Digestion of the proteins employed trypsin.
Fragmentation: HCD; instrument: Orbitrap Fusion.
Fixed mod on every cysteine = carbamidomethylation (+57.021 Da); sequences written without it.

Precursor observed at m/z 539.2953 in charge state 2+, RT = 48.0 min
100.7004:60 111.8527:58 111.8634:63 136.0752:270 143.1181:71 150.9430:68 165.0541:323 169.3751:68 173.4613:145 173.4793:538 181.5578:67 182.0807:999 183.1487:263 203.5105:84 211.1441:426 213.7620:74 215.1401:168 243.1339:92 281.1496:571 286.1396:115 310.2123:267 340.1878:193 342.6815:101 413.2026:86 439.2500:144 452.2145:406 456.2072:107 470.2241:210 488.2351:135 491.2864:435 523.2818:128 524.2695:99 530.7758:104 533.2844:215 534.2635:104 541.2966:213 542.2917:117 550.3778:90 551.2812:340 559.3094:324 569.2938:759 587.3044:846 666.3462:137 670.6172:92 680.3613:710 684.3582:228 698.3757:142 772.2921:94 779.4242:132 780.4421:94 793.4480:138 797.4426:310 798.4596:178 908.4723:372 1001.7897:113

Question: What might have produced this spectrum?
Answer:
- ELSTGVPIVY - 99%

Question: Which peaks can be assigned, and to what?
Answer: y1 182.08, b6 587.30, b6-H2O 569.29, y2 281.15, y4 491.29, internal PI 211.14, a6 559.31, b8 797.44, imm Y 136.08, internal VPI 310.21, internal PI-CO 183.15, b7 684.36, b5-H2O 470.22, a2 215.14, b7-H2O 666.35, b5 488.24, b8-H2O 779.42, b2 243.13, b4-H2O 413.20

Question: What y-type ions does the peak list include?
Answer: y1, y2 and y4.